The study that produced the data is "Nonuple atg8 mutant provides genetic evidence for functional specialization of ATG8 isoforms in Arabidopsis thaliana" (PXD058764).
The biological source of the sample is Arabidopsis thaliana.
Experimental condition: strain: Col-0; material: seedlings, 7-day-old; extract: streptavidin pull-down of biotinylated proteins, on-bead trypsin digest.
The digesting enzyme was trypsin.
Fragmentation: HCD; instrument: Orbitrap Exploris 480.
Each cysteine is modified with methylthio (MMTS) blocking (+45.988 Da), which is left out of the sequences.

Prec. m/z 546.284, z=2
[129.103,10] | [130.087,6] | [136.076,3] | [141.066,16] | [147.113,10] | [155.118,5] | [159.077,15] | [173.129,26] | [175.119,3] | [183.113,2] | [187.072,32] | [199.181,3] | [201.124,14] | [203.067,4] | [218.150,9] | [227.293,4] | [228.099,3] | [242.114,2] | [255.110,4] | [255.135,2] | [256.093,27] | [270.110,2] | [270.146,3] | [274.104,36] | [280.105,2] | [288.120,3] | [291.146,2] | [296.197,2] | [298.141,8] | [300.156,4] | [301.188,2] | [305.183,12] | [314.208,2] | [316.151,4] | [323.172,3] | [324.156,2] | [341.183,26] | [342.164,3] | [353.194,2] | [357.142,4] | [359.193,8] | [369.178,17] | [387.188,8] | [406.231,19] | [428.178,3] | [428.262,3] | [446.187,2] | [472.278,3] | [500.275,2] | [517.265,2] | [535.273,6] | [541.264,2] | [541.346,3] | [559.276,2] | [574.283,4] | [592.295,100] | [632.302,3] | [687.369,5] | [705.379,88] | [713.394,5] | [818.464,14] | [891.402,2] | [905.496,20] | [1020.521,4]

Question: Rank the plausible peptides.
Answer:
- ADSLLGETSAK (very high)

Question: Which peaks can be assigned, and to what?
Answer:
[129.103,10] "y1-H2O" | [130.087,6] "y1-NH3" | [136.076,3] "unassigned" | [141.066,16] "unassigned" | [147.113,10] "y1" | [155.118,5] "unassigned" | [159.077,15] "a2" | [173.129,26] "unassigned" | [175.119,3] "unassigned" | [183.113,2] "unassigned" | [187.072,32] "b2" | [199.181,3] "unassigned" | [201.124,14] "y2-NH3" | [203.067,4] "internal-DS" | [218.150,9] "y2" | [227.293,4] "unassigned" | [228.099,3] "unassigned" | [242.114,2] "unassigned" | [255.110,4] "unassigned" | [255.135,2] "unassigned" | [256.093,27] "b3-H2O" | [270.110,2] "internal-GET-H2O" | [270.146,3] "unassigned" | [274.104,36] "b3" | [280.105,2] "unassigned" | [288.120,3] "internal-GET" | [291.146,2] "unassigned" | [296.197,2] "internal-SLL-H2O" | [298.141,8] "internal-DSL-H2O" | [300.156,4] "internal-LGE" | [301.188,2] "unassigned" | [305.183,12] "y3" | [314.208,2] "internal-SLL" | [316.151,4] "internal-DSL" | [323.172,3] "unassigned" | [324.156,2] "unassigned" | [341.183,26] "unassigned" | [342.164,3] "unassigned" | [353.194,2] "y7^2" | [357.142,4] "unassigned" | [359.193,8] "a4" | [369.178,17] "b4-H2O" | [387.188,8] "b4" | [406.231,19] "y4" | [428.178,3] "unassigned" | [428.262,3] "unassigned" | [446.187,2] "unassigned" | [472.278,3] "a5" | [500.275,2] "b5" | [517.265,2] "y5-H2O" | [535.273,6] "y5" | [541.264,2] "unassigned" | [541.346,3] "unassigned" | [559.276,2] "unassigned" | [574.283,4] "y6-H2O" | [592.295,100] "y6" | [632.302,3] "unassigned" | [687.369,5] "y7-H2O" | [705.379,88] "y7" | [713.394,5] "unassigned" | [818.464,14] "y8" | [891.402,2] "unassigned" | [905.496,20] "y9" | [1020.521,4] "y10"

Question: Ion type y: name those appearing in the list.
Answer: y1, y2, y3, y4, y5, y6, y7, y8, y9 and y10.

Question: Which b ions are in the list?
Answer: b2, b3, b4 and b5.

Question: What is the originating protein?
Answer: Probable nucleolar protein 5-2 (NOP5-2, Q9MAB3), residues 440 to 450.